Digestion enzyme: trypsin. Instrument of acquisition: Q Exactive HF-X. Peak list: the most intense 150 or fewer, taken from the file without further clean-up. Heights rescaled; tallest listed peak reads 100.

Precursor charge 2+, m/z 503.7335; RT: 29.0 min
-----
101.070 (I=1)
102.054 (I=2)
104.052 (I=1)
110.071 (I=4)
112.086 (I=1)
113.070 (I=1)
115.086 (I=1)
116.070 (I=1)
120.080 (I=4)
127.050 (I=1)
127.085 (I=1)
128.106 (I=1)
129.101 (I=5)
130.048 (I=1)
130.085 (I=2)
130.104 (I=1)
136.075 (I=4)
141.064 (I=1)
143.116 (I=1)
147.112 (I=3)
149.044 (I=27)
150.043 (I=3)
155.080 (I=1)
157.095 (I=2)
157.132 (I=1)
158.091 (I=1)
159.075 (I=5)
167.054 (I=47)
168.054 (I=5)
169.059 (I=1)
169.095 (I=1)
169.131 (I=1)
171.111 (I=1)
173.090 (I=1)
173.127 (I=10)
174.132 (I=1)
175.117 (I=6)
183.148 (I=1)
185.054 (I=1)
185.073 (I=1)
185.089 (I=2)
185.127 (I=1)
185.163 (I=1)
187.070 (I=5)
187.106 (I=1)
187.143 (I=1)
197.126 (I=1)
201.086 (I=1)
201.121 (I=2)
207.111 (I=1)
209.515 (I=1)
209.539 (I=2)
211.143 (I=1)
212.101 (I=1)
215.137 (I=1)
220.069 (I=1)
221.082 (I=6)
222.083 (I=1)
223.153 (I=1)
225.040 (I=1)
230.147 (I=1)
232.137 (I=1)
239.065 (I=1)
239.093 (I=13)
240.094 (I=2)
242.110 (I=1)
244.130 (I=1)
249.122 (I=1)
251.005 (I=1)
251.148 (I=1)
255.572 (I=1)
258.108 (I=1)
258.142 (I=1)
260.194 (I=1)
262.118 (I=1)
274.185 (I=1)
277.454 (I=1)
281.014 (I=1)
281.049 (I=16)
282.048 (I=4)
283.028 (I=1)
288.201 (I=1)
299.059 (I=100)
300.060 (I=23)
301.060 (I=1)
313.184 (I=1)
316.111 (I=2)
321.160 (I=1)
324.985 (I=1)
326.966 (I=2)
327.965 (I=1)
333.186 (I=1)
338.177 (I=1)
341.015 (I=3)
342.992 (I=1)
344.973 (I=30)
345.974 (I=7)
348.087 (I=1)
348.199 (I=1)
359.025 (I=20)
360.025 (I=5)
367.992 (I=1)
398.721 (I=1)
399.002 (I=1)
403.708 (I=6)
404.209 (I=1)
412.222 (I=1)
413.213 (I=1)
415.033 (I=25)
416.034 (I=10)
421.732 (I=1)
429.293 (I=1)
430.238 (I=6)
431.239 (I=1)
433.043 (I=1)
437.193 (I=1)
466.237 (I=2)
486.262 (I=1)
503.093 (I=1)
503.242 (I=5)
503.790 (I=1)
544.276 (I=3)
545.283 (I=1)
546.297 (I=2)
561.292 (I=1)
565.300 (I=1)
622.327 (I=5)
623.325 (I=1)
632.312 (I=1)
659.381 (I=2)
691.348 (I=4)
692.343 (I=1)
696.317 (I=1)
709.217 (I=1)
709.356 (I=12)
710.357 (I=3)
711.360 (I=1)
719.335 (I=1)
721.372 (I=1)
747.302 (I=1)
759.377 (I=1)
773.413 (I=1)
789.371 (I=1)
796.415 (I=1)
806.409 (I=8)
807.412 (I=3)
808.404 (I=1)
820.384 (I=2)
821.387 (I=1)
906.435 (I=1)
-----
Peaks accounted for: 175.117 y1 +R, 232.137 y2 +G, 333.186 y3 +T, 430.238 y4 +P, 544.276 y5 +N, 691.348 y6 +F, 820.384 y7 +E, 187.070 b2 +DA, 316.111 b3 +E, 158.091 y1-NH3, 412.222 y4-H2O, 413.213 y4-NH3, 207.111 y4-NH3^2, 159.075 a2, 102.054 Imm-E, 112.086 Imm-R-NH3, 120.080 Imm-F, 431.239 y4+i, 545.283 y5+i, 821.387 y7+i
Proposed sequence: DAEFNPTGR
Probability correct: 90%
Modifications: none | Formula: C42H63N13O16 | Precursor mass error: +0.9 ppm